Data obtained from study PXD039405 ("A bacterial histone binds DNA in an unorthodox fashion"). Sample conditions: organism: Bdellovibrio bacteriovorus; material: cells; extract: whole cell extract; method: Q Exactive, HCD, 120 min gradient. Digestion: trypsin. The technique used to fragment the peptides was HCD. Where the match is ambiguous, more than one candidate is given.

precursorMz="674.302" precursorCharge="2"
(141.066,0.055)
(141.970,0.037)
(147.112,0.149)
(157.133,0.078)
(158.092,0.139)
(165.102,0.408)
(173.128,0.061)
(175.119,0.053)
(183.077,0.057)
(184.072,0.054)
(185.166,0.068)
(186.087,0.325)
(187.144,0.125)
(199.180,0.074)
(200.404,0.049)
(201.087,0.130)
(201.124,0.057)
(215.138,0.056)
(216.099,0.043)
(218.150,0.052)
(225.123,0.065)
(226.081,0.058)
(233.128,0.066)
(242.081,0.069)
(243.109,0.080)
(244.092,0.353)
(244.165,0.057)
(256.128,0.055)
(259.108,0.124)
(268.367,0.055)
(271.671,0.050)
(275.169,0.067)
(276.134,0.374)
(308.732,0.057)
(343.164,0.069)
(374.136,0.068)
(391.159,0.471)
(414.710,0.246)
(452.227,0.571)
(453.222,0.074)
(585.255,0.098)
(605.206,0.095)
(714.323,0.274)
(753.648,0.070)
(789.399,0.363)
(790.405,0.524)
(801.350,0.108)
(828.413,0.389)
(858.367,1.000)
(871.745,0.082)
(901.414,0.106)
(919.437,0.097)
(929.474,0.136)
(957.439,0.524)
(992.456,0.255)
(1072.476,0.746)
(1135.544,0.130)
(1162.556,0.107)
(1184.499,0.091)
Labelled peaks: 175.119 -> y1+, 714.323 -> y5+, 801.350 -> y6+, 858.367 -> y7+, 957.439 -> y8+, 1072.476 -> y9+, 276.134 -> b2+, 391.159 -> b3+, 158.092 -> y1-NH3+, 259.108 -> b2-NH3+, 374.136 -> b3-NH3+
Top candidate: FQDVGSFD(cam)YGR
Posterior probability: 25%
Precursor neutral mass: 1346.589 Da